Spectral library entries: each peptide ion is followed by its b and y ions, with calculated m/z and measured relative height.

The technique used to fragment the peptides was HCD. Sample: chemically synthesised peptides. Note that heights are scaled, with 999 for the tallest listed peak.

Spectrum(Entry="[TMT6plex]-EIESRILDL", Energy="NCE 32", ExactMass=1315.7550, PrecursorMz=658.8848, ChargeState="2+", mz=np.array([247.13, 359.21, 360.21, 422.74, 423.24, 472.30, 479.28, 479.78, 535.82, 593.34, 601.34, 688.37, 716.43, 845.47, 958.56]), rel=np.array([40, 80, 20, 100, 30, 40, 40, 10, 100, 999, 210, 10, 130, 30, 40]), annotation=["y2", "b1", "y3", "b5++", "y7++", "b2", "b6++", "y8++", "b7++", "b8++", "b3", "b4", "y6", "y7", "y8"])

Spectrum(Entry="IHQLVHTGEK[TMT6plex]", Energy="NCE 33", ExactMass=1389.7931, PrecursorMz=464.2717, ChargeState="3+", mz=np.array([251.15, 364.71, 376.28, 379.21, 400.73, 415.24, 450.26, 492.29, 505.32, 506.80, 562.34, 570.83, 591.36, 639.36, 663.39, 800.45]), rel=np.array([490, 80, 280, 160, 230, 60, 50, 90, 150, 50, 999, 110, 60, 50, 450, 110]), annotation=["b2", "b6++", "y1", "b3", "y5++", "b7++", "y6++", "b4", "y2", "y7++", "y3", "y8++", "b5", "y9++", "y4", "y5"])

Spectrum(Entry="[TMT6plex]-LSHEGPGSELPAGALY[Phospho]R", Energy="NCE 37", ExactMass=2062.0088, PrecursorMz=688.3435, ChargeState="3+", mz=np.array([175.12, 266.12, 284.18, 343.25, 348.70, 377.21, 414.19, 418.15, 425.73, 430.29, 454.25, 470.74, 497.76, 531.23, 562.28, 567.35, 602.27, 618.82, 659.29, 696.39, 730.33, 753.41, 827.38, 907.48, 940.47, 994.52, 1069.51, 1123.56, 1156.54, 1213.56, 1236.64, 1310.61, 1367.64]), rel=np.array([130, 20, 90, 80, 120, 360, 240, 50, 90, 130, 330, 10, 210, 60, 609, 260, 50, 140, 340, 270, 270, 240, 999, 20, 70, 10, 20, 70, 20, 20, 30, 10, 10]), annotation=["y1", "y3++", "b3++", "b1", "b4++", "b5++", "y7++", "y2", "b6++", "b2", "b7++", "y8++", "b8++", "y3", "b9++", "b3", "y4", "b10++", "y5", "b4", "y6", "b5", "y7", "b7", "y8", "b8", "y9", "b9", "y10", "y11", "b10", "y12", "y13"])

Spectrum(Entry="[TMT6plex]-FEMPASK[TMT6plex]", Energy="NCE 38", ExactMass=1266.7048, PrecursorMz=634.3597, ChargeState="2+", mz=np.array([316.20, 376.28, 377.24, 463.31, 506.28, 534.34, 631.40, 637.32, 734.37, 762.44, 805.41, 891.48]), rel=np.array([20, 230, 370, 260, 999, 90, 979, 440, 40, 200, 60, 100]), annotation=["y4++", "y1", "b1", "y2", "b2", "y3", "y4", "b3", "b4", "y5", "b5", "y6"])

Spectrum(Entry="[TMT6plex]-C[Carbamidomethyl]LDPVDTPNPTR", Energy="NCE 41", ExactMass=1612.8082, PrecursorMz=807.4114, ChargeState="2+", mz=np.array([175.12, 373.22, 390.20, 503.28, 584.32, 618.31, 685.36, 715.36, 800.39, 814.43, 929.46, 996.51, 1030.51]), rel=np.array([330, 150, 529, 180, 190, 999, 689, 70, 40, 50, 250, 589, 30]), annotation=["y1", "y3", "b1", "b2", "y5", "b3", "y6", "b4", "y7", "b5", "b6", "y9", "b7"])